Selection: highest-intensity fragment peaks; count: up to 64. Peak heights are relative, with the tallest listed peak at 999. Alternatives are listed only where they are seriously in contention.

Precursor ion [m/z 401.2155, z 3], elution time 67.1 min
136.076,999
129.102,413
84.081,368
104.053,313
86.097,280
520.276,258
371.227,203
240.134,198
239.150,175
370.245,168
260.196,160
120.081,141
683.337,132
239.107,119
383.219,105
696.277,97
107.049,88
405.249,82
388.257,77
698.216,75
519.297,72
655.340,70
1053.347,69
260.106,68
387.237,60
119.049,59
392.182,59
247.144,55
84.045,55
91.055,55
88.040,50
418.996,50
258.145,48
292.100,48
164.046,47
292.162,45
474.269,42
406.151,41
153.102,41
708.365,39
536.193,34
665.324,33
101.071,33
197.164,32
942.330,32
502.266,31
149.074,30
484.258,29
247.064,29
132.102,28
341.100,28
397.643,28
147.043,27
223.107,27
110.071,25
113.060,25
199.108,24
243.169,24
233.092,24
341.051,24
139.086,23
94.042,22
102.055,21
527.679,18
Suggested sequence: KYLDYMQKI
Match confidence: confident, 99%
Modified residues: none | Molecular formula: C56H88N12O15S | Intensity explained: 59% | Protein's organism: Homo sapiens | Observed mass: 1200.625 Da
Fragment annotation:
84.045,imm Q-NH3
84.081,imm K-NH3
86.097,imm L/I
88.040,imm D
101.071,imm Q
104.053,imm M
132.102,y1
136.076,imm Y
243.169,y2-NH3
260.106,int. MQ
260.196,y2
292.162,b2
370.245,y3-H2O
371.227,y3-NH3
387.237,b3-H2O
388.257,y3
392.182,int. YLD
405.249,b3
502.266,b4-H2O
519.297,y4
520.276,b4
655.340,a5
665.324,b5-H2O
683.337,b5

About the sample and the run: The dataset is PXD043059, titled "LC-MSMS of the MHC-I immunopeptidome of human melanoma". Sample: Homo sapiens. The samples were not digested with a protease. Run on orbitrap.